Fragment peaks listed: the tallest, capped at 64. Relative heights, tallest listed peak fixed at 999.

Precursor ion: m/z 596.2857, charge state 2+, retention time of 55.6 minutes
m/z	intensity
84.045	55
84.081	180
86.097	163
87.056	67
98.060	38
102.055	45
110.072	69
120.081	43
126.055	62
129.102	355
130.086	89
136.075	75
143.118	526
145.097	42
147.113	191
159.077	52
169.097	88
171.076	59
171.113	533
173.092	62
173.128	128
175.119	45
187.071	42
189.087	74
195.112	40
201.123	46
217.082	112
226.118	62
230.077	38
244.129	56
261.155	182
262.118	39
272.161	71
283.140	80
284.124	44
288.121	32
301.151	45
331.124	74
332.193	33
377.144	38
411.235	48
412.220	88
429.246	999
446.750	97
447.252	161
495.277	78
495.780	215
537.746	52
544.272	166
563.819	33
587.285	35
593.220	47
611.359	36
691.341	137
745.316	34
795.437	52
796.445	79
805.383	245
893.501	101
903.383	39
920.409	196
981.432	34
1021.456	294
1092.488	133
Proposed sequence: VATDNFDPANK (confidence 0.99)
Molecular formula: C51H78N14O19 | Precursor error: +0.1 ppm | Explained intensity: 74% | Bond coverage: 10 of 10 | Neutral mass: 1190.557 Da
Annotation: 429.25 y4; 171.11 b2; 143.12 a2; 129.10 y1-H2O; 1021.46 y9; 805.38 y7; 920.41 y8; 147.11 y1; 261.16 y2; 84.08 imm. K-NH3; 544.27 y5; 691.34 y6; 1092.49 y10; 217.08 internal TD; 130.09 y1-NH3; 169.10 internal PA; 412.22 y4-NH3; 283.14 internal PAN; 189.09 internal TD-CO; 331.12 internal TDN; 272.16 b3; 87.06 imm. N; 173.09 internal AT; 244.13 y2-NH3; 537.75 y10-H2O 2+; 411.24 y4-H2O; 284.12 internal DPA; 120.08 imm. F; 145.10 internal AT-CO; 262.12 internal NF; 903.38 y8-NH3; 230.08 internal DN; 377.14 internal DNF; 587.29 prec-H2O 2+; 745.32 b7-H2O; 332.19 y3; 288.12 internal ATD

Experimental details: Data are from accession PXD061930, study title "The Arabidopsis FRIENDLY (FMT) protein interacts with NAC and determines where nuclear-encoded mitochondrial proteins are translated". Sample: Arabidopsis thaliana. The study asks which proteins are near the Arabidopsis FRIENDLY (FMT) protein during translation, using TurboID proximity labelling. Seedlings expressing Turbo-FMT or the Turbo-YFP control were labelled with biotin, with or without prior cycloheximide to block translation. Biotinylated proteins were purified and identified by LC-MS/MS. enzyme=trypsin. Spectrometer: Q Exactive Plus.